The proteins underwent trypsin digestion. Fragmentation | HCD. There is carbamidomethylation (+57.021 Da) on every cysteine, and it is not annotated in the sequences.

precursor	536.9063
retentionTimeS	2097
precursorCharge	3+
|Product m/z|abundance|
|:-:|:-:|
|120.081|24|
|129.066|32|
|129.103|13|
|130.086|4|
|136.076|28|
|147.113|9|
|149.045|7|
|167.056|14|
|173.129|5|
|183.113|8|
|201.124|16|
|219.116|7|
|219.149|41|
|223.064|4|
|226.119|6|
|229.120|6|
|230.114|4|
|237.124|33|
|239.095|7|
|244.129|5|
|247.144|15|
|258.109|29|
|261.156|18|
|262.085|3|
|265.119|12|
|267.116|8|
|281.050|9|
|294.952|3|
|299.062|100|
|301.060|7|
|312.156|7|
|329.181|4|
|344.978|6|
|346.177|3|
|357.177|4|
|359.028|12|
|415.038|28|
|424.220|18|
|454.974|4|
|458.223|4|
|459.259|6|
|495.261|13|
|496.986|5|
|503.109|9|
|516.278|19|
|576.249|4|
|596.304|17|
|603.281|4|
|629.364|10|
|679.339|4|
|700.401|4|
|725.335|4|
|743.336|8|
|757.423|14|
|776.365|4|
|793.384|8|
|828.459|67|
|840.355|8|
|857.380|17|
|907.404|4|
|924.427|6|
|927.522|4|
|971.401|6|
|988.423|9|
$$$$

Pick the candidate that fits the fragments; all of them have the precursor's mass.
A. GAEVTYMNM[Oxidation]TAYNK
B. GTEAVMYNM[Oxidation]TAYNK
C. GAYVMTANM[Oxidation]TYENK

Candidate A, GAEVTYMNM[Oxidation]TAYNK.

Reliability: 99%
Annotated peaks:
129.066 → b2
129.103 → y1-H2O
130.086 → y1-NH3
136.076 → immonium Y
147.113 → y1
230.114 → a3
244.129 → y2-NH3
258.109 → b3
261.156 → y2
329.181 → a4
357.177 → b4
424.220 → y3
458.223 → b5
495.261 → y4
576.249 → y9(2+)
596.304 → y5
603.281 → b6-H2O
679.339 → y6-CH4SO
725.335 → y6-H2O
743.336 → y6
793.384 → y7-CH4SO
840.355 → y7-NH3
857.380 → y7
924.427 → y8-CH4SO
971.401 → y8-NH3
988.423 → y8